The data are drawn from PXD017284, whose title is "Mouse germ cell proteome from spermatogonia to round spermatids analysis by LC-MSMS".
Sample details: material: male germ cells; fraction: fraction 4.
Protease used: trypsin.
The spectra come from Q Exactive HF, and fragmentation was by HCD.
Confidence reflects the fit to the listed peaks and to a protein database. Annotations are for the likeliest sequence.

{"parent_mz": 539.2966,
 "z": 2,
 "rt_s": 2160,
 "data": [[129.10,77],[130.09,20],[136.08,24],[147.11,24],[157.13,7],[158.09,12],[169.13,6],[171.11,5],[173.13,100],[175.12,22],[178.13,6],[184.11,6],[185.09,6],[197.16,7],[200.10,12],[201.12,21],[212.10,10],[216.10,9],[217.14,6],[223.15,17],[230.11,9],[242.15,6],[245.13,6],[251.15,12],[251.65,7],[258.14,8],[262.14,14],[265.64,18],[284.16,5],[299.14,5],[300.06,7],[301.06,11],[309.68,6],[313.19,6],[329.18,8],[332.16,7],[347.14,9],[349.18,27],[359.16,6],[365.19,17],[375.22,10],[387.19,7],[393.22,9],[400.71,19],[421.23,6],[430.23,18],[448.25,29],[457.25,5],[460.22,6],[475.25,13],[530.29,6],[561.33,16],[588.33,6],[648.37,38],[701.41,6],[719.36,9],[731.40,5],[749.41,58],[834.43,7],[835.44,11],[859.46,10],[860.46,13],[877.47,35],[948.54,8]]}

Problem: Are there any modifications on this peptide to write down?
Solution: None to report.

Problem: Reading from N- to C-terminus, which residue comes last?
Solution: That is arginine (R).

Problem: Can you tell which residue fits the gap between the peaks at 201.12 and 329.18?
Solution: Observed difference: 128.06. Matching residue: glutamine (Q). Residue mass: 128.06.

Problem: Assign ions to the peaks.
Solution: y1 +R = 175.12 | y3 +SS = 349.18 | y4 +V = 448.25 | y5 +L = 561.33 | y6 +S = 648.37 | y7 +T = 749.41 | y8 +Q = 877.47 | b2 +SL = 201.12 | b3 +Q = 329.18 | y1-NH3 = 158.09 | y2-NH3 = 245.13 | y3-NH3 = 332.16 | y7-H2O = 731.40 | y8-H2O = 859.46 | a2 = 173.13 | int(QT-H2O) = 212.10 | int(QT) = 230.11 | int(LQ) = 242.15

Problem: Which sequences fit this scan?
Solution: SLQTSLVSSR (confident)

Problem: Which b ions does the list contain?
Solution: b2 and b3.

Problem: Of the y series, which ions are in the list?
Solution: y1, y3, y4, y5, y6, y7 and y8.

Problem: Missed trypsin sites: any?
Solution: There are none.